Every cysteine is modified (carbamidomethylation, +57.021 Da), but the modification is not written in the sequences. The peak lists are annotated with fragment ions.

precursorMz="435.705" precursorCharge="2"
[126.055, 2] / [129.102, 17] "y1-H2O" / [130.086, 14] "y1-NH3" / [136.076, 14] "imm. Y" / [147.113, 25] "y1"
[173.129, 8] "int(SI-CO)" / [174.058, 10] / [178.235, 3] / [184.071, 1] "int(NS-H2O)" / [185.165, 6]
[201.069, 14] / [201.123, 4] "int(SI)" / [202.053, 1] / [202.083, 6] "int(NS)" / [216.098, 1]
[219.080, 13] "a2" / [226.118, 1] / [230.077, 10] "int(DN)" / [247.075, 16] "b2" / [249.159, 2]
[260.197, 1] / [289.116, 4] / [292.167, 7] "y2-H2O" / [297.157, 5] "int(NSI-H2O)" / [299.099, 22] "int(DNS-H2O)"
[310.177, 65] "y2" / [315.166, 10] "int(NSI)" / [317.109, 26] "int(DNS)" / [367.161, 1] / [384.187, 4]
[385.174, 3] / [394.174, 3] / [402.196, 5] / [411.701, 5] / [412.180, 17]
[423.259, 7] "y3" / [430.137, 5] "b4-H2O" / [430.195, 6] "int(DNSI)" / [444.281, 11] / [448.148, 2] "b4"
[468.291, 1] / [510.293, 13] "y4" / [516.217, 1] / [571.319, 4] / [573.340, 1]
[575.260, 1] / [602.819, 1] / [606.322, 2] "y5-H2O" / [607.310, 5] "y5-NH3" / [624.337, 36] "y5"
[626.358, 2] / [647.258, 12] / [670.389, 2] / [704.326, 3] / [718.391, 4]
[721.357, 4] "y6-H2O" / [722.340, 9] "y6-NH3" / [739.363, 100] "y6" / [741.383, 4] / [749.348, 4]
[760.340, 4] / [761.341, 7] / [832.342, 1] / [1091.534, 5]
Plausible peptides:
  MDNSIYK, 99%
Mods: none | Calculated monoisotopic mass: 869.3953 Da | Matched intensity: 75% | Bonds covered: 6 of 6 | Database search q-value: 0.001 | Precursor neutral mass: 869.395 Da

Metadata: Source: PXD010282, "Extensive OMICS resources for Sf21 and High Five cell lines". The study covers Spodoptera frugiperda and Trichoplusia ni. Digestion: trypsin. Fragment m/z values are singly charged equivalents where a charge could be assigned, and as recorded otherwise.